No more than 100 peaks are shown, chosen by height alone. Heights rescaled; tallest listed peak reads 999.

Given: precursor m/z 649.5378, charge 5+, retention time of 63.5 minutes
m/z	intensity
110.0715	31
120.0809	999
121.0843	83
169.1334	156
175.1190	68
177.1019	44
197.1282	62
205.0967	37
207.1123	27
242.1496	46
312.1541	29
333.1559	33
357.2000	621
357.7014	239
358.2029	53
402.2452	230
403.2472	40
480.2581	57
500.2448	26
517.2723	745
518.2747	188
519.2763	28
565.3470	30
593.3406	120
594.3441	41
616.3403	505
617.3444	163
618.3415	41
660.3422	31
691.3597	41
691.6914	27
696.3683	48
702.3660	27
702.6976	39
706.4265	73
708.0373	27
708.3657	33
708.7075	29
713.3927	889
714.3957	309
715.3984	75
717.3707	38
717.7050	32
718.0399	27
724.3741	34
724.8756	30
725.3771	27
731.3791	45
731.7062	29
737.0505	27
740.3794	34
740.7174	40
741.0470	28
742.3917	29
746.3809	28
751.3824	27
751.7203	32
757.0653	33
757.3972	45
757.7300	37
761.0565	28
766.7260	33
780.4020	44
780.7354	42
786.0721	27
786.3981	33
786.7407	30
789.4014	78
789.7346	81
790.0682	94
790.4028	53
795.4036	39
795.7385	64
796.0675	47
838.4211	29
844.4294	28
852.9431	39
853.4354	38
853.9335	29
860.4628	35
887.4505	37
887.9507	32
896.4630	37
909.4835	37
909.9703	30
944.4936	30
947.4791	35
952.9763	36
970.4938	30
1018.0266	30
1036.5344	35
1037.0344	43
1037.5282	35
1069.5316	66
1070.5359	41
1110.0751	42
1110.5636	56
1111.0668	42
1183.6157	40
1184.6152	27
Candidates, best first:
  AGLTHIITM[+15.9949]DLHQKEIQGFFSFPVDNLR, 0.99
Chemical formula: C147H227N39O42S | Share of listed intensity explained: 77% | Protein match: Phosphoribosyl pyrophosphate synthase-associated protein 1 (PRPSAP1, Q14558) | Residues: 125-152 | Taxon: Homo sapiens | Residues the ladder does not order: A1-L3, T4-H5, T8-D10, L11-H12, K14-E15, Q17-F19, F20-S21, N26-L27
Matched peaks: 110.07 = Imm-H | 120.08 = Imm-F | 121.08 = Imm-F M+1 | 169.13 = internal-PV-CO | 175.12 = y(1)+ | 177.10 = internal-GF-CO | 197.13 = internal-PV | 205.10 = internal-GF | 242.15 = b(3)+ | 312.15 = internal-PVD | 333.16 = internal-QGF | 357.20 = y(6)++ | 357.70 = y(6)++ M+1 | 358.20 = y(6)++ M+2 | 402.25 = y(3)+ | 403.25 = y(3)+ M+1 | 480.26 = b(5)+ | 500.24 = y(4)-NH3+ | 517.27 = y(4)+ | 518.27 = y(4)+ M+1 | 519.28 = y(4)+ M+2 | 565.35 = a(6)+ | 593.34 = b(6)+ | 594.34 = b(6)+ M+1 | 616.34 = y(5)+ | 617.34 = y(5)+ M+1 | 660.34 = b(12)++ | 696.37 = y(6)-NH3+ | 706.43 = b(7)+ | 713.39 = y(6)+ | 714.40 = y(6)+ M+1 | 715.40 = y(6)+ M+2 | 717.37 = b(19)+++ | 717.71 = b(19)+++ M+1 | 718.04 = b(19)+++ M+2 | 724.37 = b(13)++ | 724.88 = b(13)++ M+1 | 725.38 = b(13)++ M+2 | 795.40 = b(21)+++ | 795.74 = b(21)+++ M+1 | 796.07 = b(21)+++ M+2 | 844.43 = b(22)+++ | 852.94 = b(15)++ | 860.46 = y(7)+ | 909.48 = b(16)++ | 1069.53 = b(10)+ | 1070.54 = b(10)+ M+1

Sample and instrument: Sample from Homo sapiens. Proteolysis: trypsin. Method used for fragmentation: HCD.